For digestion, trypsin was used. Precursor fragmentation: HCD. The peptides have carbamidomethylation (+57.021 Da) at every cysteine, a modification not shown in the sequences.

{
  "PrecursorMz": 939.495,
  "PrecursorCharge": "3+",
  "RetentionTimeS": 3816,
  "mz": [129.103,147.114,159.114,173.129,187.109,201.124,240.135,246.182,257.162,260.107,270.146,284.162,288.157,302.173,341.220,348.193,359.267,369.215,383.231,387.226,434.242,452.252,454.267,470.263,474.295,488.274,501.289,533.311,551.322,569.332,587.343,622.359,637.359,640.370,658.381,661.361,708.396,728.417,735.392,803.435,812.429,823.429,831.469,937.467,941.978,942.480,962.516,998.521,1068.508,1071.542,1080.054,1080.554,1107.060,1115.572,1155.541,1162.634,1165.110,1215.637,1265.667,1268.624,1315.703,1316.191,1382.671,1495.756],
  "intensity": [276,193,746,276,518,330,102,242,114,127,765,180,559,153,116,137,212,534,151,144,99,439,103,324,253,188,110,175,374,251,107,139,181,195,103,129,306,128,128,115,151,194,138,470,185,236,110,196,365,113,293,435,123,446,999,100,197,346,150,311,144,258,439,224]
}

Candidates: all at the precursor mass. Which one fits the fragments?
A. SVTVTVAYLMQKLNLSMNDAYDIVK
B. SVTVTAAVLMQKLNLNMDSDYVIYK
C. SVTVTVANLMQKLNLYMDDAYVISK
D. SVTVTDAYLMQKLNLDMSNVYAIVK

Candidate A. Matched b and y ions stand at 28 for A, 8 for B, 12 for C and 10 for D.

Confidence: confident
Fragment ions: [(1155.54, "y10"), (270.15, "b3-18"), (159.11, "a2"), (288.16, "b3"), (369.22, "b4-18"), (187.11, "b2"), (937.47, "y8"), (1115.57, "y19^2"), (1382.67, "y12"), (1080.55, "y18^2 iso1"), (1068.51, "y9"), (1215.64, "y21^2"), (201.12, "int VT"), (470.26, "b5-18"), (1268.62, "y11"), (708.40, "y6"), (1080.05, "y18^2"), (129.10, "y1-18"), (173.13, "int VT-28"), (474.30, "y4"), (569.33, "b6-18"), (246.18, "y2"), (942.48, "y16^2 iso1"), (1495.76, "y13"), (359.27, "y3"), (1165.11, "y20^2"), (998.52, "y17^2"), (640.37, "b7-18"), (823.43, "y7"), (147.11, "y1"), (488.27, "b5"), (941.98, "y16^2"), (637.36, "y5"), (284.16, "int TVT-18"), (302.17, "int TVT"), (812.43, "y14^2"), (387.23, "b4"), (831.47, "b15^2"), (348.19, "int AYL"), (661.36, "b12^2"), (260.11, "int MQ"), (1107.06, "y19-17^2"), (341.22, "int LNL"), (803.44, "b8-18"), (257.16, "int QK"), (1071.54, "y18-17^2"), (501.29, "int LMQK"), (587.34, "b6"), (658.38, "b7")]